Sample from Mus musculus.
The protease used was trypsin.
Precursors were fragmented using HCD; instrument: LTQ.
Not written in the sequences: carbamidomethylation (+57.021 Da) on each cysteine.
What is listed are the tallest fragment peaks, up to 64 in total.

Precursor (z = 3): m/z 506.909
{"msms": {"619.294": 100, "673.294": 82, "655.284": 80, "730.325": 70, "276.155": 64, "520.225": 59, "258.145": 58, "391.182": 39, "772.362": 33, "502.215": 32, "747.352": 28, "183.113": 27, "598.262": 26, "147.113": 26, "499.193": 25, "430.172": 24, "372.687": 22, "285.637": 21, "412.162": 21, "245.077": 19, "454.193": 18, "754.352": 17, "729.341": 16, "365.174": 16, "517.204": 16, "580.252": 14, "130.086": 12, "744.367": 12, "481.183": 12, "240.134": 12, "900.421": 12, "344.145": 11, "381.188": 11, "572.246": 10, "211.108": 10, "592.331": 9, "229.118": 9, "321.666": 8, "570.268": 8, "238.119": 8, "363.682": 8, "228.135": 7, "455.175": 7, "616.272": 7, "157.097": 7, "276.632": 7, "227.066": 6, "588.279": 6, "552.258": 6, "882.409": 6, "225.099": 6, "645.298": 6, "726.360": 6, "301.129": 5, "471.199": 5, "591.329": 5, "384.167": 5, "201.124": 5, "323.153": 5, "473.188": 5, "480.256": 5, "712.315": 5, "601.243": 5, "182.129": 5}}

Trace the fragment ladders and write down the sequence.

Precursor: m/z 506.909; charge: 3+; neutral mass: 1517.705 Da.

The y ladder begins at 19.018 (water plus a proton) and is read from the C-terminus:
y1 147.113: +128.095 = K
y2 276.155: +129.042 = E
y3 391.182: +115.027 = D
y4 520.225: +129.043 = E
y5 619.294: +99.069 = V
y6 747.352: +128.058 = Q
How far from the last y ion to MH+? 771.36 = an unresolved gap

b series, N-terminal end first, starting from the mass of a proton (1.007):
b 430.172: +429.165 = an unresolved gap
b 517.204: +87.032 = S
b 616.272: +99.068 = V
b 673.294: +57.022 = G
b 772.362: +99.068 = V
b 900.421: +128.059 = Q

That gives {429.165}SVGVQVEDEK; these steps do not settle the rest.

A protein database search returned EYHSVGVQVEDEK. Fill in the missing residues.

The gap of 429.165 is EYH, calculated 429.165.
Total: 1517.700 Da calculated, 1517.705 Da from the precursor.

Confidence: confident
Assigned peaks: y1-NH3+ (130.086); y1+ (147.113); internal VG (157.097); internal VE-CO (201.124); internal VE-H2O (211.108); internal HS (225.099); internal ED-H2O (227.066); internal VQ (228.135); internal VE (229.118); internal ED (245.077); y2-H2O+ (258.145); y2+ (276.155); internal YH (301.129); internal VED (344.145); y6-H2O++ (365.174); internal HSVG (381.188); y3+ (391.182); b3-H2O+ (412.162); b3+ (430.172); internal VEDE (473.188); b4-H2O+ (499.193); y4-H2O+ (502.215); b4+ (517.204); y4+ (520.225); a5+ (588.279); b5-H2O+ (598.262); b5+ (616.272); y5+ (619.294); a6+ (645.298); b6-H2O+ (655.284); b6+ (673.294); y6-H2O+ (729.341); y6-NH3+ (730.325); a7+ (744.367); y6+ (747.352); b7-H2O+ (754.352); b7+ (772.362); b8-H2O+ (882.409); b8+ (900.421)